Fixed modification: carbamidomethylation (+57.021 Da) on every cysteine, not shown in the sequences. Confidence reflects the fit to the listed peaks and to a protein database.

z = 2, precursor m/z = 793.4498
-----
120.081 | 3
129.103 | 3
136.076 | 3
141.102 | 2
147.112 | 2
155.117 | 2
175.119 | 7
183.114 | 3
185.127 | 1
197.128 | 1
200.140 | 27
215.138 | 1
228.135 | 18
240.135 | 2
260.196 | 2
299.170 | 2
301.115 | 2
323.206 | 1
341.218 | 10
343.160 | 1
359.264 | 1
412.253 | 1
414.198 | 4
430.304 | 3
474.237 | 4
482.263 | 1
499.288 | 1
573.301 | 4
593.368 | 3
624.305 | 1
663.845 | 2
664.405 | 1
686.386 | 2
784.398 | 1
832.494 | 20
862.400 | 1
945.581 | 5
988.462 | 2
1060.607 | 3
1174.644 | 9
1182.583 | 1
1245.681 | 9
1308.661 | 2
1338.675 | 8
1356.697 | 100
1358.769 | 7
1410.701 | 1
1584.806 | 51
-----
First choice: NILANDLPAAYAVLK, probability 99%
PTMs: none; Formula: C73H120N18O21; Error: -1.6 ppm; Cleavages seen: 12 of 14; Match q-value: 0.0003
Peak annotations: 147.112 is y1, 260.196 is y2, 359.264 is y3, 430.304 is y4, 593.368 is y5, 664.405 is y6, 832.494 is y8, 945.581 is y9, 1060.607 is y10, 1174.644 is y11, 1245.681 is y12, 1358.769 is y13, 228.135 is b2, 341.218 is b3, 412.253 is b4, 129.103 is y1-H2O, 323.206 is b3-H2O, 624.305 is b6-NH3, 200.140 is a2, 240.135 is internal PAA, 299.170 is internal LAN, 301.115 is internal AND, 343.160 is internal NDL, 414.198 is internal LAND, 474.237 is internal PAAYA, 573.301 is internal PAAYAV, 136.076 is imm(Y)

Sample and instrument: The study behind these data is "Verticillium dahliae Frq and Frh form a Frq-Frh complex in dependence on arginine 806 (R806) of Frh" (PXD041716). The sample derives from Verticillium dahliae JR2. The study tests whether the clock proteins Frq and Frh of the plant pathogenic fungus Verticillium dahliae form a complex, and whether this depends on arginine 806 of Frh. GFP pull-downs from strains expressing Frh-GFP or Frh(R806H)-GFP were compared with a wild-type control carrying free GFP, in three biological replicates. Sample conditions: strain: JR2; material: mycelium; medium: simulated xylem medium; time: 2 days; extract: GFP pull-down eluate. Digestion: trypsin. Mass spectrometer: Q Exactive HF. Multiply charged fragments may be listed at their singly charged m/z, since the data were charge-deconvoluted.